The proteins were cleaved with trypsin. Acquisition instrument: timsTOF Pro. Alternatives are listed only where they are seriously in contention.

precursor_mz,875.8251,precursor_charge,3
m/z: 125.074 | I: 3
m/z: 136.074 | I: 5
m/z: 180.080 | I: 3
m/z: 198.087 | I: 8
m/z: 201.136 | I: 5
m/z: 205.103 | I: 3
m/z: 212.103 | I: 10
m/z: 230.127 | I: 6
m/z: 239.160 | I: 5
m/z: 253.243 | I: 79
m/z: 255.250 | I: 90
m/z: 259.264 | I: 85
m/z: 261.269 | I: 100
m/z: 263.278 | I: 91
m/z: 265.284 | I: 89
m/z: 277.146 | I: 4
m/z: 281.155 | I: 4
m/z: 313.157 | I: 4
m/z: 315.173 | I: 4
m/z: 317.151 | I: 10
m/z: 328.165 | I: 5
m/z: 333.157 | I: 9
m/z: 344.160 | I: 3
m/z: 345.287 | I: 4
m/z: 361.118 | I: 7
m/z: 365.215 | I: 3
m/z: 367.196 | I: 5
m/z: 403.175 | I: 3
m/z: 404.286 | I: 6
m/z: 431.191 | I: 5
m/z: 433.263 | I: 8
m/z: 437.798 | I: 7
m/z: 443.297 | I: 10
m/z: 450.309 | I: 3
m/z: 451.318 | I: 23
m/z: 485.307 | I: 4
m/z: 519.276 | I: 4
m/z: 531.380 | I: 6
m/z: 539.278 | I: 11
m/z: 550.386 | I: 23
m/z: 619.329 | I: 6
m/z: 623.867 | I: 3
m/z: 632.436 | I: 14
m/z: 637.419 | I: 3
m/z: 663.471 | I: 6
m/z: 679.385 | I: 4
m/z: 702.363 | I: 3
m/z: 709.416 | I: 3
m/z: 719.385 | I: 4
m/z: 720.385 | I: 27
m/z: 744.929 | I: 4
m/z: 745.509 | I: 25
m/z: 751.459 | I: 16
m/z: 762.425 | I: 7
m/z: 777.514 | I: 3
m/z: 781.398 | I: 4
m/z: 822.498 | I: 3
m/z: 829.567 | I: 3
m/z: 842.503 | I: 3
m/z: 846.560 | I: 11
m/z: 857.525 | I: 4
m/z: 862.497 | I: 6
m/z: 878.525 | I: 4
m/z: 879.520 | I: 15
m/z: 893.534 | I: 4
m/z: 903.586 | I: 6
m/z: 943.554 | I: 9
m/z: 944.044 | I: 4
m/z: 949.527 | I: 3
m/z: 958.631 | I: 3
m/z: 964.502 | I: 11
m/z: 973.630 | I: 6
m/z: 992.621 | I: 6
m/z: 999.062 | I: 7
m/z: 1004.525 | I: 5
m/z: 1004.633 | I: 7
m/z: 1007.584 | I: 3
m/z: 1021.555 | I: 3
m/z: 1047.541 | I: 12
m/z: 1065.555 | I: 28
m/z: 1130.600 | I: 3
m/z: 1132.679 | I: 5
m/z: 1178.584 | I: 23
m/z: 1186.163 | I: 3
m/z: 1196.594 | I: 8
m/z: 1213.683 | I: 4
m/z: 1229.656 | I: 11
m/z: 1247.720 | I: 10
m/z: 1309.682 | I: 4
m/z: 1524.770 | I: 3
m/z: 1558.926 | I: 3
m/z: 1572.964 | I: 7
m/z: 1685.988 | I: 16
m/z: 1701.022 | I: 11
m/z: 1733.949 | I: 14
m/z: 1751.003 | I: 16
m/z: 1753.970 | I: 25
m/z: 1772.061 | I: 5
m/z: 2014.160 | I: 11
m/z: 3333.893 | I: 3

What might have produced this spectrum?
(+304.21)-QGETPFTMLQSQVPNIVK(+304.21)
Est. probability: 99%
Lower-ranked matches: none found

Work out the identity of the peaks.
451.318 = y1 +K(+304.21), 550.386 = y2 +V, 663.471 = y3 +I, 777.514 = y4 +N, 973.630 = y6 +VP, 619.329 = b3 +(+304.21)-QGE, 720.385 = b4 +T, 964.502 = b6 +PF, 1065.555 = b7 +T, 1196.594 = b8 +M, 1309.682 = b9 +L, 1524.770 = b11 +QS, 702.363 = b4-H2O, 1047.541 = b7-H2O, 1178.584 = b8-H2O

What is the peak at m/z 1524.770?
The annotation at m/z 1524.770 is b11, which stands for the first 11 residues (QGETPFTMLQS), charge 1+.

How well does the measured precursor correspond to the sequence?
Taking 875.8237 as the calculated m/z, the error equals +1.6 ppm.

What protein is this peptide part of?
Cullin-associated NEDD8-dissociated protein 1 isoform X2 (Cand1, A0A9J7F529), residues 420 to 437; number of other genes with the same peptide: 1.